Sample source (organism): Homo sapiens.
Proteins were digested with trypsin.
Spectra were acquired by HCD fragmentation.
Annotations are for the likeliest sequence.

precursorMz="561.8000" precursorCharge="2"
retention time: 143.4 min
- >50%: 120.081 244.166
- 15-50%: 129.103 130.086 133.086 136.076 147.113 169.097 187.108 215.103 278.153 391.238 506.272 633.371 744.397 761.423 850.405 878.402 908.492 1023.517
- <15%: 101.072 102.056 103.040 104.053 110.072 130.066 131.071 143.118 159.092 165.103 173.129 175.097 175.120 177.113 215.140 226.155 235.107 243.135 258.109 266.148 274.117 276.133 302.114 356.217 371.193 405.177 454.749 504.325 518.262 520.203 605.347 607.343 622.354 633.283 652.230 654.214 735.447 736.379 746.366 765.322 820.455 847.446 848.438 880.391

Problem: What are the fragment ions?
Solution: 101.072 (imm. Q); 102.056 (imm. E); 104.053 (imm. M); 120.081 (imm. F); 129.103 (y1-H2O+); 130.086 (y1-NH3+); 147.113 (y1+); 187.108 (a2+); 215.103 (b2+); 215.140 (internal EL-CO); 243.135 (internal EL); 258.109 (internal QE); 276.133 (internal FQ); 278.153 (y2+); 356.217 (internal ELL); 371.193 (internal QEL); 391.238 (y3+); 405.177 (internal FQE); 454.749 (y7++); 504.325 (y4+); 518.262 (internal FQEL); 520.203 (internal DFQE); 633.371 (y5+); 744.397 (y6-NH3+); 761.423 (y6+); 908.492 (y7+); 1023.517 (y8+)

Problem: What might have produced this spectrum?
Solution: VDFQELLMK (99%)

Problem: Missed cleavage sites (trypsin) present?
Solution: None present.

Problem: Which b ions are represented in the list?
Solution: b2.

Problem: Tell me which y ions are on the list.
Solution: y1, y2, y3, y4, y5, y6, y7 and y8.

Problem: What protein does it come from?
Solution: Calcineurin-binding protein cabin-1 (CABIN1, Q9Y6J0), residues 408 to 416.